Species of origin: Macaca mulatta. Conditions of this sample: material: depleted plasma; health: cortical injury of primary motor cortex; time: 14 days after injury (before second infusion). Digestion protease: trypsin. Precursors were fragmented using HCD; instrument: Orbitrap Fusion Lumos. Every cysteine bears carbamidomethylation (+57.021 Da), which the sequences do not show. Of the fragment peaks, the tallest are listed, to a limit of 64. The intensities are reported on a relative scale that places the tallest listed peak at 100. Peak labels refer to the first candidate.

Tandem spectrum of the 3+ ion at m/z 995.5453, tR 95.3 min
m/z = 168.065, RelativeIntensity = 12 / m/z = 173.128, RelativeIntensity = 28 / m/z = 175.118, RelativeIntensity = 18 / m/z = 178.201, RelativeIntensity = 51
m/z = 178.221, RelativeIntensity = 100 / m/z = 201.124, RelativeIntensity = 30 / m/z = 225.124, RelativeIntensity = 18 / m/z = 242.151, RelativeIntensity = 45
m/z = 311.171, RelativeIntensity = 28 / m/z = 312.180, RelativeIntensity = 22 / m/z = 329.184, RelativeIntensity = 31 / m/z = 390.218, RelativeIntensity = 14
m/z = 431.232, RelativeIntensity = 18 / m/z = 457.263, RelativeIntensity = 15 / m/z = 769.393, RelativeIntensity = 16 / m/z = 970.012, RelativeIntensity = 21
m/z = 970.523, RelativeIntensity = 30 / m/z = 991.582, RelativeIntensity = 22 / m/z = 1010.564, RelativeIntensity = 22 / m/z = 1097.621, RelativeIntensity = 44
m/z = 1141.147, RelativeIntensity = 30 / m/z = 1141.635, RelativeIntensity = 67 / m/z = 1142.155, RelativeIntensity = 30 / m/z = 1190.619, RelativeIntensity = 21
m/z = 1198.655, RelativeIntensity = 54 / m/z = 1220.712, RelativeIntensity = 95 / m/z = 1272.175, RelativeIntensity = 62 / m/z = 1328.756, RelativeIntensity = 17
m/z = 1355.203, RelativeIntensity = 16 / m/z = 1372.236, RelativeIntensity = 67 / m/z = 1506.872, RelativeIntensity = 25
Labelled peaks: 1220.712 -> y10 | 1372.236 -> y24^2 | 1272.175 -> y22^2 | 1198.655 -> y21^2 | 242.151 -> b2 | 1097.621 -> y19^2 | 329.184 -> b3 | 1141.147 -> y20^2 | 201.124 -> internal SL | 311.171 -> b3-H2O | 173.128 -> internal SL-CO | 1506.872 -> y13 | 1010.564 -> y8 | 312.180 -> y2 | 991.582 -> y17^2 | 175.118 -> y1 | 225.124 -> b2-NH3 | 769.393 -> y6
Likeliest peptide: LQSLFDSPDFSKITGKPIKLTQVEHR, almost certain
PTMs: none
Formula: C135H218N36O40
Monoisotopic mass: 2983.6131 Da
Precursor mass error: +0.3 ppm
Matched intensity: 62%
Cleavages seen: 13 of 25